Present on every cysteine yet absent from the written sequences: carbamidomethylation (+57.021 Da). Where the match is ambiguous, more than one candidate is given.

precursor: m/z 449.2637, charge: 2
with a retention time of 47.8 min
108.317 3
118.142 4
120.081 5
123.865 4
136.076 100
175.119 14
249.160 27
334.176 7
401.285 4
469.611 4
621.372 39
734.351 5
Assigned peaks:
- 175.119: y1
- 401.285: y3
- 621.372: y5
- 334.176: b3
- 249.160: a2
- 136.076: Imm-Y
Possible peptides:
1) YLGYLLR - 75%
2) something else - 25%
Neutral mass: 896.513 Da

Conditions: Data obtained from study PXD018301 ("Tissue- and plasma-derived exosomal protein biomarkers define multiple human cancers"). Species in the dataset: Homo sapiens and Mus musculus. Experimental condition: strain: AsPC-1 (pancreatic cancer cell line); material: exosomes from cell culture supernatant; extract: sequential ultracentrifugation, tryptic digest. Peptides were produced with trypsin as the protease. Method used for fragmentation: HCD.